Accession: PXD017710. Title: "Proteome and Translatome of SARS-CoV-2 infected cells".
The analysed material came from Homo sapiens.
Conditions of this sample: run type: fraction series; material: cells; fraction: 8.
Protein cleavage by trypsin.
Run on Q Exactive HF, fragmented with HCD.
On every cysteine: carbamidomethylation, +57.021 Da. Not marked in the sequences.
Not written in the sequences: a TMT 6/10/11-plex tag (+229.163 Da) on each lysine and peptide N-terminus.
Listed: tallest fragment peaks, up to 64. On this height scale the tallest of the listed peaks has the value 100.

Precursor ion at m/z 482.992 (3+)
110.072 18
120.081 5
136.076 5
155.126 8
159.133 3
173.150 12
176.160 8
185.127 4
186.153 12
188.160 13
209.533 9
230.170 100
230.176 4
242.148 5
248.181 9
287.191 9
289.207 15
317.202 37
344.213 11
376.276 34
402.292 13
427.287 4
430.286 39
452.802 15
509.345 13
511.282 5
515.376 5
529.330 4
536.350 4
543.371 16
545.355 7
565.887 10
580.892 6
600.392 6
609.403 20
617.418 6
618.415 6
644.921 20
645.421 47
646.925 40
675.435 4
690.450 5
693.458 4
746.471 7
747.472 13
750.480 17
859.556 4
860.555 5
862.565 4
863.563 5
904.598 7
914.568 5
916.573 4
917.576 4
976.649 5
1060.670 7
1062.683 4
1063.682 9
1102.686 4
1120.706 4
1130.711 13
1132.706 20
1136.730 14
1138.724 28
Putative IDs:
1) SILGNKK: 0.98
Theoretical neutral mass: 1445.9538 Da; Intensity explained: 39%; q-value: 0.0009; Protein match: Zinc finger protein 132 (ZNF132, P52740); Residues: 277-283; Protein's organism: Homo sapiens; Measured neutral mass: 1445.954 Da; Residues the ladder does not order: N5-K6
Fragment matches: intact tag 230.17, a1 289.21, b1 317.20, y1 376.28, a2 402.29, b2 430.29, y4^2+ 452.80, y5^2+ 509.35, a3 515.38, internal-GNK 529.33, b6^2+ 536.35, b3 543.37, y6^2+ 565.89, b4 600.39, y4 904.60